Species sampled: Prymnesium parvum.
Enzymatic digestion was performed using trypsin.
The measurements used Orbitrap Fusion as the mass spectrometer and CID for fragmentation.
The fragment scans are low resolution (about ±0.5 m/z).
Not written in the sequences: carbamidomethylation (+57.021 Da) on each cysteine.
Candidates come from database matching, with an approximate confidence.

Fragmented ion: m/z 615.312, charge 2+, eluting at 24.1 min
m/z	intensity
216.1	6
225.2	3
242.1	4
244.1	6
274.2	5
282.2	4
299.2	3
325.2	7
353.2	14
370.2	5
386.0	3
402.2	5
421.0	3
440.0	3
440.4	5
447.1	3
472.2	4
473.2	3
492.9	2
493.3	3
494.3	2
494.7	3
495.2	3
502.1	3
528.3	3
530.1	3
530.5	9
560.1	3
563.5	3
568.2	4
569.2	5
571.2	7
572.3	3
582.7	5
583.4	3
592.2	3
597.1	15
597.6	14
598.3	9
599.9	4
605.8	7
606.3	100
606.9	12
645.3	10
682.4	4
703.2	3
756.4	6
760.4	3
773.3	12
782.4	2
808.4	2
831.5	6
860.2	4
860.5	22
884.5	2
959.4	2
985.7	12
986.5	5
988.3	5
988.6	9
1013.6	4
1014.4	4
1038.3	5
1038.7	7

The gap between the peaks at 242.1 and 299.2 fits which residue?
The gap comes to 57.1. The residue that fits is glycine (G), residue mass 57.0.

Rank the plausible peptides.
1. QLGASQDQQVR: 99%

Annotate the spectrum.
- p-H2O^2, 606.3
- y7, 860.5
- b4-NH3, 353.2
- y6, 773.3
- y5, 645.3
- y4, 530.5
- y9, 988.6
- y6-NH3, 756.4
- b4, 370.2
- y2, 274.2
- y3, 402.2
- b6-NH3, 568.2
- b2, 242.1
- b3-NH3, 282.2
- b7-H2O, 682.4
- b3, 299.2
- b2-NH3, 225.2

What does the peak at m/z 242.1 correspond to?
It is b2 at m/z 242.1: the first 2 residues (QL), charge 1+.

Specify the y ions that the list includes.
y2, y3, y4, y5, y6, y7 and y9.

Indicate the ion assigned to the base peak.
The peak at m/z 606.3 is the ion p-H2O^2, which here means the whole peptide after loss of water.